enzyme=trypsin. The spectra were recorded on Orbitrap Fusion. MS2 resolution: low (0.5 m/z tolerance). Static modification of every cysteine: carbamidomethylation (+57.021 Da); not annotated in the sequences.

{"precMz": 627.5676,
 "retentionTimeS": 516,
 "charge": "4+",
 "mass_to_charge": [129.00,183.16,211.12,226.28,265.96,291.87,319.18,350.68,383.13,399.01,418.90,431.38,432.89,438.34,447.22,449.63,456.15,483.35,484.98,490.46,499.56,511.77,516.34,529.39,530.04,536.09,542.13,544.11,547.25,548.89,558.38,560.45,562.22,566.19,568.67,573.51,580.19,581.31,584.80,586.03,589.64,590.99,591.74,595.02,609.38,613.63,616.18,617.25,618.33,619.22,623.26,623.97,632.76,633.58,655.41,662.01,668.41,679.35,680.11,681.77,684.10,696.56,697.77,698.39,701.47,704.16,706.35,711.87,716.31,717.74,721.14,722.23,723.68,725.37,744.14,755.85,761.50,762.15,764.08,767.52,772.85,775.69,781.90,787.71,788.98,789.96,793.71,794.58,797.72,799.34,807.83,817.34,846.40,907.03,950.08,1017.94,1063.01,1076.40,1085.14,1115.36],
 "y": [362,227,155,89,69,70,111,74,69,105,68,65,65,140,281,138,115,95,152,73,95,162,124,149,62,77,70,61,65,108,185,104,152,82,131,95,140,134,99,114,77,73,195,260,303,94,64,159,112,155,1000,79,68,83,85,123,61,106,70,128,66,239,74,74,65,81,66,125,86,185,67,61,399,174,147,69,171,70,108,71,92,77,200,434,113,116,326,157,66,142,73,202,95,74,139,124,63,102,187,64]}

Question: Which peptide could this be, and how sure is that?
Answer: KPITSTGAHQQQDGQLHSHHTAK (firm)

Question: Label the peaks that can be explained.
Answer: 129.00 [y1-H2O]; 226.28 [b2]; 319.18 [y3]; 447.22 [b9 2+]; 456.15 [y4]; 584.80 [y15 3+]; 623.26 [precursor-H2O 4+]; 668.41 [b7-NH3]; 723.68 [y20 3+]; 725.37 [b14 2+]; 744.14 [y13 2+]; 793.71 [y22 3+]; 807.83 [y14 2+]; 817.34 [y7]; 846.40 [b16 2+]; 1085.14 [y20 2+]

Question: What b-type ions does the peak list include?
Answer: b2, b9, b14 and b16.

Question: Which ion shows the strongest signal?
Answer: The peak at m/z 623.26 is assigned to precursor-H2O 4+, which represents the whole peptide after loss of water.

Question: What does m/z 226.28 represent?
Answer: mz=226.28; ion=b2; description=the first 2 residues (KP), charge 1+